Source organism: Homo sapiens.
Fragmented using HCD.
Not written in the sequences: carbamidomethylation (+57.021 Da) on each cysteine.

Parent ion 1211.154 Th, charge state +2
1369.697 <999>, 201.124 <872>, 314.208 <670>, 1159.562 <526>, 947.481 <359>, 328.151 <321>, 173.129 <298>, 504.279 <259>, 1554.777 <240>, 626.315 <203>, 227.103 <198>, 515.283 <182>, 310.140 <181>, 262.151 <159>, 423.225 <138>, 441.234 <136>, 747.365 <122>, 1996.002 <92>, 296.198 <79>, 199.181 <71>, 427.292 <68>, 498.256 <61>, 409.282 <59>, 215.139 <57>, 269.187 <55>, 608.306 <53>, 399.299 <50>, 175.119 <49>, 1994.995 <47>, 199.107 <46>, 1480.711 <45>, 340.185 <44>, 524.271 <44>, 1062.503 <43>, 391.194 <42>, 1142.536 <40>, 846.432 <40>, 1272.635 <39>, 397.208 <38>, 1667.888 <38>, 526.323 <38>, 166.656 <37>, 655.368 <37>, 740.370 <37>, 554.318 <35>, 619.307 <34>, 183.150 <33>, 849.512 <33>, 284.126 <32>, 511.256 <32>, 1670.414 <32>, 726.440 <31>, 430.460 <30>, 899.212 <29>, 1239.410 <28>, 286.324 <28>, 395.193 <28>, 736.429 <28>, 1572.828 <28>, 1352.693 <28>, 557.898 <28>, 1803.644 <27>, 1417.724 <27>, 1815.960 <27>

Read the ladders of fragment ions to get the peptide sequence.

The 2+ precursor ion, m/z 1211.154, has neutral mass 2420.293 Da.

Reading from the C-terminal end, the y series starts at water plus a proton (19.018):
y1 175.119: +156.101 = R
y2 262.151: +87.032 = S
y3 391.194: +129.043 = E
y4 504.279: +113.085 = L/I
y5 619.307: +115.028 = D
y6 747.365: +128.058 = Q
y7 846.432: +99.067 = V
y8 947.481: +101.049 = T
y9 1062.503: +115.022 = D
y10 1159.562: +97.059 = P
y11 1272.635: +113.073 = L/I
y12 1369.697: +97.062 = P
y14 1554.777: +185.080 = a gap (could be A + N, or G + Q, in either order)
y? 1994.995: +440.218 = a gap, left open
MH+ exceeds the last y ion by 426.31, corresponding to a gap, left open

b ladder, starting at 1.007 for a proton, read from the N-terminus:
b2 201.124: +200.117 = a gap (could be L/I + S, or T + V, in either order)
b3 314.208: +113.084 = L/I
b4 427.292: +113.084 = L/I

The steps fix [200.117 Da]LL[440.218 Da][185.080 Da]PLPDTVQDLESR, where a mass stands for residues that they leave open. L = Leu or Ile.

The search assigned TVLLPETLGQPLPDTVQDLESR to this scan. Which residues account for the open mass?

TV weighs 200.116, for the gap of 200.117.
PETL weighs 440.227, for the gap of 440.218.
GQ weighs 185.080, for the gap of 185.080.
Whole peptide: calculated 2420.280 Da, measured 2420.293.

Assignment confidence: 0.99
Fragment annotation: 173.129 = a2 | 175.119 = y1 | 199.107 = internal PE-CO | 201.124 = b2 | 215.139 = internal TL | 227.103 = internal PE | 262.151 = y2 | 296.198 = b3-H2O | 310.140 = internal PET-H2O | 314.208 = b3 | 328.151 = internal PET | 340.185 = internal LPE | 391.194 = y3 | 399.299 = a4 | 409.282 = b4-H2O | 423.225 = internal PLPD | 427.292 = b4 | 441.234 = internal LPET | 498.256 = internal PETLG | 504.279 = y4 | 524.271 = internal PLPDT | 619.307 = y5 | 626.315 = internal PETLGQ | 736.429 = b7-H2O | 740.370 = y13-H2O++ | 747.365 = y6 | 846.432 = y7 | 849.512 = b8-H2O | 947.481 = y8 | 1062.503 = y9 | 1142.536 = y10-NH3 | 1159.562 = y10 | 1272.635 = y11 | 1369.697 = y12 | 1554.777 = y14 | 1994.995 = y18 | 1996.002 = y18 13C